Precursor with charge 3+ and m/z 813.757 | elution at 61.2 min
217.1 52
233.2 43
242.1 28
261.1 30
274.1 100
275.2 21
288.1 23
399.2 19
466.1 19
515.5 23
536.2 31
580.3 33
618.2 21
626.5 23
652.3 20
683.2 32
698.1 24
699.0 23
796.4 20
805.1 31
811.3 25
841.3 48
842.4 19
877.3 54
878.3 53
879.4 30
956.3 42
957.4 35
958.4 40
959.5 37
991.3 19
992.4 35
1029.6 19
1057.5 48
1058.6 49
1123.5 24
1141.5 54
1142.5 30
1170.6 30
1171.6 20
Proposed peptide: FIVSGHGIFVIQGQDGTFFDVR, 0.99
Mods: none; Formula: C114H167N29O31; Intensity explained: 50%; Bonds covered: 12 of 21; Protein match: Acireductone dioxygenase (mtnD, O31669); Organism: Bacillus subtilis
Fragment ions: a2 (233.2), b2 (261.1), y2 (274.1), y4 (536.2), y5 (683.2), b7 (698.1), b8 (811.3), y7 (841.3), y7 isotope (842.4), y8 (956.3), b9 (958.4), a10 (1029.6), b10 (1057.5), y10-H2O (1123.5), y10 (1141.5), y10 isotope (1142.5), b11 (1170.6), b11 isotope (1171.6)

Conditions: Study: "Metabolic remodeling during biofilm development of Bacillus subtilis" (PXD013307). Source organism: Bacillus subtilis subsp. subtilis NCIB 3610 = ATCC 6051 = DSM 10. Sample details: strain: NCIB 3610; material: pellicle biofilm cells; time: 28 h. The enzyme used for digestion was trypsin. The data were collected using HCD fragmentation. Fragment tolerance: 0.5 m/z.